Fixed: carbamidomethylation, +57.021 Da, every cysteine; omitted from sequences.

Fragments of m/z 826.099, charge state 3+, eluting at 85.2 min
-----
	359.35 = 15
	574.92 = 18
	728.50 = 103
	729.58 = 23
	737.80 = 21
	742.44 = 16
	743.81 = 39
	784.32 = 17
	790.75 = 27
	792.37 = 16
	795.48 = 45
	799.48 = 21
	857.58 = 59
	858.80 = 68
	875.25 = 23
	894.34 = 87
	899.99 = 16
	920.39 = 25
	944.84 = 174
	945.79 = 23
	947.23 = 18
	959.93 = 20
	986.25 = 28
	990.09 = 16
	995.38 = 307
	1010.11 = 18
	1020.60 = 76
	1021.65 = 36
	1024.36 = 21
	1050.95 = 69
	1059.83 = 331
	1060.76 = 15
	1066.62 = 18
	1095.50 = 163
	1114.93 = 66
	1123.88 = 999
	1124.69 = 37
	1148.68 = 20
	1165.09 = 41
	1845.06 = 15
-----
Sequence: TEGAETTALEVILKYEPIDEVR
How sure: 99%
Intensity explained: 80%
Bond coverage: 12 of 21
Protein: 1-phosphatidylinositol 4,5-bisphosphate phosphodiesterase zeta-1 (PLCZ1, Q2VRL0)
Neutral mass: 2475.275 Da
Stretches of unproven order: T1-E2, L9-E10, V11-L13, P17-R22
Marked peaks: y20 2+ (1123.88) | y18 2+ (1059.83) | y17 2+ (995.38) | y16 2+ (944.84) | y19 2+ (1095.50) | y6 (728.50) | y15 2+ (894.34) | y8 (1020.60) | y14 2+ (858.80) | y7 (857.58) | y8 M+1 (1021.65) | y17-H2O 2+ (986.25) | b16 2+ (875.25) | y6 M+1 (729.58) | y12 2+ (737.80) | y9 (1148.68)

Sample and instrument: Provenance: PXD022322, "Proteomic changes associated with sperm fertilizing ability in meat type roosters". Organism of origin: Gallus gallus. Experimental condition: material: spermatozoa. The proteins had been digested by trypsin. Which instrument? LTQ Orbitrap Velos. Fragments were measured at unit resolution, so match them within 0.5 m/z.